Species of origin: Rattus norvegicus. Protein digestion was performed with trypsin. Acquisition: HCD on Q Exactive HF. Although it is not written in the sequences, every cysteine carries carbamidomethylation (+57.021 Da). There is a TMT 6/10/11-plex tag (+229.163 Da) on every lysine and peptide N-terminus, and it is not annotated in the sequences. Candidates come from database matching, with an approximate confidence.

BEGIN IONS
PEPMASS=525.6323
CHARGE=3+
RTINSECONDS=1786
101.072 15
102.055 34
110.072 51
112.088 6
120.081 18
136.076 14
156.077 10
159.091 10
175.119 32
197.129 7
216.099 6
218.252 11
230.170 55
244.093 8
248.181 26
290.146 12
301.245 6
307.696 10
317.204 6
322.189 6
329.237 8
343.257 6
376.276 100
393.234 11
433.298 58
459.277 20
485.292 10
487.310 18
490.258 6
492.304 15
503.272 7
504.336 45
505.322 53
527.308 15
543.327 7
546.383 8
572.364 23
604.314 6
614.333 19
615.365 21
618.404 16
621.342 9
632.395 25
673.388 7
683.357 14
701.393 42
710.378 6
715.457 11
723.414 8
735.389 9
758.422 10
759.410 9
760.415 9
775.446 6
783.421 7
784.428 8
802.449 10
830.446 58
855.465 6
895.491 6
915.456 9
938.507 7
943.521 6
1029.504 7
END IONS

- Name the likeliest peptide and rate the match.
  * SPAESVDNLGK: 99%

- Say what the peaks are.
  376.276 is y1, 433.298 is y2, 230.170 is cleaved tag, 102.055 is imm. E, 614.333 is b4, 683.357 is b5-H2O, 485.292 is b3, 758.422 is y5-NH3, 621.342 is y10-NH3^2, 915.456 is b7, 546.383 is y3, 1029.504 is b8, 775.446 is y5, 317.204 is b1

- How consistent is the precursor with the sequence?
  The calculated m/z comes out at 525.6312, for an error of +2.1 ppm.